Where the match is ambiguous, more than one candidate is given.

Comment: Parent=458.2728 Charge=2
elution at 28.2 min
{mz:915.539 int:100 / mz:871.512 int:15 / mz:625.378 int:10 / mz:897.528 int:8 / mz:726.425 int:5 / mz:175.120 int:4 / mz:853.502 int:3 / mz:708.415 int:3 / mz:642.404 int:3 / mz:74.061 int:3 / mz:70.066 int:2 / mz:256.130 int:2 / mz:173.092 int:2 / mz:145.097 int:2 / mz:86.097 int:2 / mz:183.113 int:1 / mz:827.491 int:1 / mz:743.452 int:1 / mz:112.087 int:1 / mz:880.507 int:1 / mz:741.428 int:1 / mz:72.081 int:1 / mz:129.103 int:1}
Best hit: ATTPRITR (prob. 90%)
Modified residues: none | Molecular formula: C38H70N14O12 | Mass error: +1.4 ppm | Cleavages seen: 3 of 7 | Source protein: Neuron navigator 1 (NAV1, Q8NEY1) | Organism: Homo sapiens | Measured neutral mass: 914.531 Da | Order not shown by the fragments: A1-T2, P4-T7
Fragment matches: 70.066 [immonium P] | 74.061 [immonium T] | 86.097 [immonium L/I] | 112.087 [immonium R-NH3] | 145.097 [a2] | 173.092 [b2] | 175.120 [y1] | 256.130 [b3-H2O] | 625.378 [y5-NH3] | 642.404 [y5] | 726.425 [y6-NH3] | 741.428 [b7] | 743.452 [y6] | 915.539 [prec]

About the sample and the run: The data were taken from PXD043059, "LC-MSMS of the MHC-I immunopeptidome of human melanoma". Sample species: Homo sapiens. Experimental condition: extract: MHC class I immunoprecipitated peptides. Proteolytic digestion was not part of the sample preparation. Note that the instrument was orbitrap.